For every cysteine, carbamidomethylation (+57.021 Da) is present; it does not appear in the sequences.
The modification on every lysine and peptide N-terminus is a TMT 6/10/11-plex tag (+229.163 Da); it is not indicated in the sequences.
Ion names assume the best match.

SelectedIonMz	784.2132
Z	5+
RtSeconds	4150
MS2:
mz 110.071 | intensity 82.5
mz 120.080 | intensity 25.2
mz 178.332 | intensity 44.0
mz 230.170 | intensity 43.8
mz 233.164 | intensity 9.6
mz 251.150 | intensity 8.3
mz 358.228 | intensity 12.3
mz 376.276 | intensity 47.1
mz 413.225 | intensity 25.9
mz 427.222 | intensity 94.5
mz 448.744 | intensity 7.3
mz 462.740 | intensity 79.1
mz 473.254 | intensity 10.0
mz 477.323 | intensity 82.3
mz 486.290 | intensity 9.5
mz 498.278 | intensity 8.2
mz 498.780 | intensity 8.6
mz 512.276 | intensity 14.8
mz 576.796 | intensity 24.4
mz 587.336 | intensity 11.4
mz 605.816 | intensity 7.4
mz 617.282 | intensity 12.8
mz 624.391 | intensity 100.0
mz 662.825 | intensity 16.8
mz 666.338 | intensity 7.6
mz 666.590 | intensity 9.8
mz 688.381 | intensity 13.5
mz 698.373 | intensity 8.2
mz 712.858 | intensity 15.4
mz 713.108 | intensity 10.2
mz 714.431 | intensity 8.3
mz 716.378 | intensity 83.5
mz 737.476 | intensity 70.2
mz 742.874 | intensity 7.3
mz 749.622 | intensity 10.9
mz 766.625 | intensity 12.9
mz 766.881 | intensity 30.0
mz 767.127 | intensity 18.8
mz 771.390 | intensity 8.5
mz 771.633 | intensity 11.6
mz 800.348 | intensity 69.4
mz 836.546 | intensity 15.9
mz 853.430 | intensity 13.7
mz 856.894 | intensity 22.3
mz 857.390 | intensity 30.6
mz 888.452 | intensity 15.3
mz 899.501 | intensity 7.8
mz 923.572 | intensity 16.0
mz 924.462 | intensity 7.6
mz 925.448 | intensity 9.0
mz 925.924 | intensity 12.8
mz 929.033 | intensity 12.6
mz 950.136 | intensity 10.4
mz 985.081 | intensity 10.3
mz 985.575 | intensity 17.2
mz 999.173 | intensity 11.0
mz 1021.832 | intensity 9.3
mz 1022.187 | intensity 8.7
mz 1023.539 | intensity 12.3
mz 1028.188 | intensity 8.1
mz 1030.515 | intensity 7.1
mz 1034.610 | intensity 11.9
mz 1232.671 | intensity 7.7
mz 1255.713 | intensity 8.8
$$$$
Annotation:
mz,ion
376.28,y1
477.32,y2
624.39,y3
737.48,y4
836.55,y5
923.57,y6
1255.71,y9
985.08,y13^2
1034.61,y14^2
358.23,b1
486.29,b2
587.34,b3
716.38,b4
853.43,b5
427.22,b5^2
924.46,b6
462.74,b6^2
1023.54,b7
512.28,b7^2
576.80,b8^2
662.83,b10^2
800.35,b12^2
856.89,b13^2
617.28,b14^3
698.37,b4-H2O
688.38,a4
251.15,int(IH)
714.43,int(LKQD)
110.07,imm. H
120.08,imm. F
230.17,cleaved tag
857.39,b13^2 M+1
985.58,y13^2 M+1
Assignment: QQTQ(+0.98)HAVEGDCDIHVLKQDGQFSVLFTK (confident)
Mods: deamidation on Q4
Molecular formula: C164[13C]12H277N42[15N]3O53S
Calculated monoisotopic mass: 3916.0398 Da
Explained intensity: 74%
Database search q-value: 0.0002
Measured neutral mass: 3916.030 Da

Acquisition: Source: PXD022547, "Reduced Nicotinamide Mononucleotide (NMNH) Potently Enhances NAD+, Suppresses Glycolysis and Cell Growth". Material from Homo sapiens was analysed. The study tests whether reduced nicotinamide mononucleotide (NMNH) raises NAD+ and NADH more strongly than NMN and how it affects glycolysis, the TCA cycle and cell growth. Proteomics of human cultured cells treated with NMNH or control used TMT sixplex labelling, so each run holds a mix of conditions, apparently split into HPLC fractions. The sample: material: cultured cells. Digestion protease: trypsin. The mass spectrometer used was Orbitrap Fusion Lumos, with HCD as the fragmentation method.